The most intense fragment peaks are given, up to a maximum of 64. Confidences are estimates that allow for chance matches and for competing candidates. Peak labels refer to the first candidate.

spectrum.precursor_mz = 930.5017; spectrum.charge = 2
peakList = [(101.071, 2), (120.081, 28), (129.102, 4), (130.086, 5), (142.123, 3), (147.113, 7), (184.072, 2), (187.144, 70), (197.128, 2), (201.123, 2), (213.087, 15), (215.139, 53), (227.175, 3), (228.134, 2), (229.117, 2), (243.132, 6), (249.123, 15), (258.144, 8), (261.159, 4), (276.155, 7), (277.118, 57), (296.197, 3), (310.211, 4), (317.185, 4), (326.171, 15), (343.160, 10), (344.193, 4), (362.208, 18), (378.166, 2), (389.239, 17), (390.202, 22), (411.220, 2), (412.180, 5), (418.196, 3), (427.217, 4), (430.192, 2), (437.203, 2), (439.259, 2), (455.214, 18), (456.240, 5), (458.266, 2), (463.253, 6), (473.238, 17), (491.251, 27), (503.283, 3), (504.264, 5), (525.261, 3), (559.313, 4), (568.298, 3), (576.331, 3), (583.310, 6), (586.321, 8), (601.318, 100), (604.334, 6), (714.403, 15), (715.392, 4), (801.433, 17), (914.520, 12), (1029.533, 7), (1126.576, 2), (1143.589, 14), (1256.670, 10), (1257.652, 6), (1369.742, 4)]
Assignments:
imm(F): 120.08
y(1)-H2O: 129.10
y(1)-NH3: 130.09
y(1): 147.11
a(2): 187.14
b(2)-H2O: 197.13
LS internal: 201.12
PD internal: 213.09
b(2): 215.14
IL internal: 227.18
LN internal: 228.13
DL internal: 229.12
EI internal: 243.13
FE-CO internal: 249.12
y(2)-H2O: 258.14
IF internal: 261.16
y(2): 276.16
FE internal: 277.12
LPD internal: 326.17
LND internal: 343.16
b(3)-H2O: 344.19
b(3): 362.21
y(3): 389.24
IFE internal: 390.20
NDLS internal: 430.19
PDLE internal: 455.21
a(4): 463.25
b(4)-H2O: 473.24
b(4): 491.25
IFEI internal: 503.28
y(4): 504.26
y(5)-H2O: 583.31
b(5)-H2O: 586.32
y(5): 601.32
b(5): 604.33
y(6): 714.40
y(7): 801.43
y(8): 914.52
y(10): 1143.59
y(11): 1256.67
y(12): 1369.74
What it could be: {"TIFEILNDLSLPDLEK": "99%"}
Chemical formula: C85H138N18O28
Monoisotopic mass: 1858.9928 Da
Mass error: -2.1 ppm
Matched intensity: 90%
Bonds covered: 13 of 15
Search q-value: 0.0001
Measured neutral mass: 1858.989 Da

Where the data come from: Sample from Neurospora crassa. Sample details: strain: FGSC 2489; genotype: wild type; medium: Vogel's salts, pre-grown on 2% sucrose; treatment: glucomannodextrins; dose: 2 mM; time: 2 minute. Digestion protease: trypsin. The instrument in this experiment was Q Exactive.